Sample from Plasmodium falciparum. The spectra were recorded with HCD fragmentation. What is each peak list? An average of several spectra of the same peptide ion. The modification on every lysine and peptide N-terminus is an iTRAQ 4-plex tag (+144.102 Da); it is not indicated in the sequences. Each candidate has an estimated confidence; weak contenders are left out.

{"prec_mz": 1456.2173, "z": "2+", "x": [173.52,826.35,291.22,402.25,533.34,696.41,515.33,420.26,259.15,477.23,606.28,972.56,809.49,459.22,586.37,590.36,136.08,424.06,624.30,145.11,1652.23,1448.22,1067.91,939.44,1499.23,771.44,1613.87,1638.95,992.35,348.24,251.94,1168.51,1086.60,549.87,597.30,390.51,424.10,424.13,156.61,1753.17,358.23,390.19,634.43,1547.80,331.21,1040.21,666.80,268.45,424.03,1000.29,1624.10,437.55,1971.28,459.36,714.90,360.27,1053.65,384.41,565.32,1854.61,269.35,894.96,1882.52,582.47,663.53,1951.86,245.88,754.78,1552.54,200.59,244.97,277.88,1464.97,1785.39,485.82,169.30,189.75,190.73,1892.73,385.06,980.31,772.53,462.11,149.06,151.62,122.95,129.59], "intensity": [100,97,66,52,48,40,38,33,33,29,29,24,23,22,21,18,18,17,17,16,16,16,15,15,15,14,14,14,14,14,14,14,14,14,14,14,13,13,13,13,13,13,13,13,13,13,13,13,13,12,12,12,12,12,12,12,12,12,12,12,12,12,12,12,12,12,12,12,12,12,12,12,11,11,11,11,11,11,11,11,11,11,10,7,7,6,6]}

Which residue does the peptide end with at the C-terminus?
K = lysine.

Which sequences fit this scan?
- NMSFSDINDLSESIQNYLYLEK	confident, 99%

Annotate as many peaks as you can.
136.08 imm(Y), 145.11 tag ion, 259.15 b1, 291.22 y1, 390.19 b2, 402.25 y2-H2O, 420.26 y2, 459.22 b3-H2O, 477.23 b3, 515.33 y3-H2O, 533.34 y3, 606.28 b4-H2O, 624.30 b4, 696.41 y4, 809.49 y5, 826.35 b6, 939.44 b7, 972.56 y6, 1086.60 y7, 1168.51 b9